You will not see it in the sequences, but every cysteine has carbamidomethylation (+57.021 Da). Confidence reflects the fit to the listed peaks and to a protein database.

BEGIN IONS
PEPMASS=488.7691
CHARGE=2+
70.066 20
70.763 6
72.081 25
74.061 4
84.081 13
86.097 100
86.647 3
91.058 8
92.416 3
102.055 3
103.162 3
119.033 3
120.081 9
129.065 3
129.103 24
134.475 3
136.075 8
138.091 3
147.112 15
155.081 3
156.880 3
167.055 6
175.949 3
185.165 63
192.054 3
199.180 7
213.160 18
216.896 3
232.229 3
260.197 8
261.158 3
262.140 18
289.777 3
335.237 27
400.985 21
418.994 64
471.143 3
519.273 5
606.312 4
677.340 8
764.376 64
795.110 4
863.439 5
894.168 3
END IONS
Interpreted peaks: {"y1": 147.112, "y2": 260.197, "y5": 519.273, "y6": 606.312, "y7": 677.340, "y8": 764.376, "y9": 863.439, "b2": 213.160, "y1-H2O": 129.103, "a2": 185.165, "immonium V": 72.081, "immonium K-NH3": 84.081, "immonium L/I": 86.097}
Leading candidate: IVSASSGDLK (0.99)
Formula: C41H73N11O16; Calculated monoisotopic mass: 975.5237 Da; Mass error: -0.0 ppm; Intensity explained: 58%; Cleavages seen: 7 of 9; Source protein: alpha-L-fucosidase (Fjoh_2028, A5FIA7); Protein positions: 572-581; Neutral mass: 975.524 Da

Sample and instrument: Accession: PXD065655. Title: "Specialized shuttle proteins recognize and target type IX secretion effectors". Sample: Flavobacterium johnsoniae. Experimental condition: strain: CJ1827 (streptomycin-resistant derivative of ATCC 17061); material: cell lysate; medium: Casitone Yeast Extract (CYE); extract: anti-GFP co-immunoprecipitation after DSSO cross-linking. Peptides were generated by digestion with trypsin. What were the spectra measured on? Q Exactive Plus. Fragment peaks have been charge-reduced to 1+ wherever their charge could be determined.